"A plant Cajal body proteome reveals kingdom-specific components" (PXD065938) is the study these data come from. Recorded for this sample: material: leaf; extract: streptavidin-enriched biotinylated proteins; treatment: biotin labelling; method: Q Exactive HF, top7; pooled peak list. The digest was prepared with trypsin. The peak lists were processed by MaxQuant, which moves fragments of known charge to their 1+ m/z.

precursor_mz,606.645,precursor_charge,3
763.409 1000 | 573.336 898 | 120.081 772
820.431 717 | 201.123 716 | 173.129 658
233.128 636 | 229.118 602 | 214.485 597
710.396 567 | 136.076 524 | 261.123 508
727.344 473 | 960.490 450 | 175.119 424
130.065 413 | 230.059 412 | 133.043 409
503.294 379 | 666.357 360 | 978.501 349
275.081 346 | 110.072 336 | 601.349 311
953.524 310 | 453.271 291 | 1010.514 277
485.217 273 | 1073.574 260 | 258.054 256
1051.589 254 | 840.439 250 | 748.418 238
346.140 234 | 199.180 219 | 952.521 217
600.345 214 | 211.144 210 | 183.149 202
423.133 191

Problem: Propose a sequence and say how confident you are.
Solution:
#1 C[Carbamidomethyl]NPLLELGTGPYNTIR (confidence 0.99)

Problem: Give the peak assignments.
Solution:
y(6)	763.409
y(7)	820.431
immonium Y	136.076
b(6)	727.344
y(9)-H2O	960.490
y(1)	175.119
a(1)	133.043
y(4)	503.294
y(5)	666.357
y(9)	978.501
b(2)	275.081
PLLE internal	453.271
b(4)	485.217
y(10)-H2O	1073.574
b(2)-NH3	258.054

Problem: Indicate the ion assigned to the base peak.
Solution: Identity of m/z 763.409: y(6) - the last 6 residues (PYNTIR), charge 1+.